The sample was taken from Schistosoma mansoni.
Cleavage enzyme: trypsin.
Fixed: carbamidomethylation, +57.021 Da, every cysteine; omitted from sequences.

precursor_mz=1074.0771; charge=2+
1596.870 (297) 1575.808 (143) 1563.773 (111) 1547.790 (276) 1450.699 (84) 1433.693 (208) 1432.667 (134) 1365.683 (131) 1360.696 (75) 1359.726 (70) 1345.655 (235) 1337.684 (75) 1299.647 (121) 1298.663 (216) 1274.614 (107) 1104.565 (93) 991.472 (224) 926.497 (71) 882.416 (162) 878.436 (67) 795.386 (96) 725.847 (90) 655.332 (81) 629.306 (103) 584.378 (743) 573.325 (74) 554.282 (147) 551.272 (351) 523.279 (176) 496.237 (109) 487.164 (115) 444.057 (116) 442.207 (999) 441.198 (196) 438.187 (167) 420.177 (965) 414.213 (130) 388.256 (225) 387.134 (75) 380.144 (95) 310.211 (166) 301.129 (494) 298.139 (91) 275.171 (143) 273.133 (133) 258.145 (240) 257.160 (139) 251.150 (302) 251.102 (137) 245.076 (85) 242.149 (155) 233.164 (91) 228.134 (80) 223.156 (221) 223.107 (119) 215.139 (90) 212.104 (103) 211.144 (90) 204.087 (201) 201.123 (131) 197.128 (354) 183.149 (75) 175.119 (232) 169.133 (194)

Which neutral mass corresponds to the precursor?
Result 2146.140 Da; calc: (m/z − 1.00728) × 2.

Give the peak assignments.
y2 +QK = 275.171; y3 +I = 388.256; y5 +PV = 584.378; y15 = 1596.870; b2 +HY = 301.129; b3 +H = 438.187; b4 +L = 551.272; b8 = 991.472; b9 +L = 1104.565; b13 = 1450.699; b13++ = 725.847; b14 +L = 1563.773; y2-H2O = 257.160; y2-NH3 = 258.145; b3-H2O = 420.177; b11-H2O = 1274.614; b12-H2O = 1345.655; b13-H2O = 1432.667; a2 = 273.133; a4 = 523.279; int PV-CO = 169.133; int LP-CO = 183.149; int PV = 197.128; int SL = 201.123; int LP = 211.144; int LT = 215.139; int HL-CO = 223.156; int IQ = 242.149; int ED = 245.076; int HL = 251.150; int LPV = 310.211; int YHL = 414.213; int PVED = 441.198; int PVEDL = 554.282; int PVEDLT = 655.332

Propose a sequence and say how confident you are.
{"HYHLPVEDLTSASLPVIQK": "secure, 99%"}

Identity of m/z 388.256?
The identity of the m/z 388.256 peak is y3: the last 3 residues (IQK), charge 1+.

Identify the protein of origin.
Putative dual-specificity phosphatase (G4VR73), residues 58 to 76 (other genes whose proteins hold it: 1).